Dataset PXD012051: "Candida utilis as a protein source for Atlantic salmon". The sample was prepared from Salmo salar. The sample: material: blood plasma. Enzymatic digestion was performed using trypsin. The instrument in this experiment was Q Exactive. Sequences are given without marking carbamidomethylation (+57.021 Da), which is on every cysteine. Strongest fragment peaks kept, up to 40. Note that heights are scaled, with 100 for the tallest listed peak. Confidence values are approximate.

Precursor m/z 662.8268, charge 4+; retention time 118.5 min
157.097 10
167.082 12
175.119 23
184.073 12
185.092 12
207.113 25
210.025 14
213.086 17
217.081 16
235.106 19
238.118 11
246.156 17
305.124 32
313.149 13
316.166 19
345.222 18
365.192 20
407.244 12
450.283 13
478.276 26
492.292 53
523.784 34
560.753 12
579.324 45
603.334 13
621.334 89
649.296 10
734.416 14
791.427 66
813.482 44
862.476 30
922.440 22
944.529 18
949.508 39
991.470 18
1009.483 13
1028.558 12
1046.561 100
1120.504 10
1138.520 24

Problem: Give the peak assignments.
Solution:
internal PS-CO: 157.097
internal PS-H2O: 167.082
y1: 175.119
internal PS: 185.092
internal SF-CO: 207.113
internal PD: 213.086
internal SE: 217.081
internal SF: 235.106
y2: 246.156
internal PSAG: 313.149
y3: 345.222
b4: 365.192
a5: 450.283
b5: 478.276
y4: 492.292
y10 2+: 523.784
b11-H2O 2+: 560.753
b6: 579.324
y5: 621.334
y6: 734.416
y8: 862.476
b9: 922.440
y9: 949.508
b10-H2O: 991.470
b10: 1009.483
y10-H2O: 1028.558
y10: 1046.561
b11-H2O: 1120.504
b11: 1138.520

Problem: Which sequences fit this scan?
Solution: GGLHITPDMSEVSFMPSAGIEFVAR
P(correct): 99%

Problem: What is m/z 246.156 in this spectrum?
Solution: m/z 246.156 is identified as y2, representing the last 2 residues (AR), charge 1+.

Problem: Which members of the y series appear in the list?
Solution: y1, y2, y3, y4, y5, y6, y8, y9 and y10.

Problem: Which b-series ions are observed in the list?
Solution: b4, b5, b6, b9, b10 and b11.

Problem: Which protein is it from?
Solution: Apolipoprotein B-100 (LOC123723740, A0A1S3M8S7), residues 836 to 860; number of other genes with the same peptide: 1.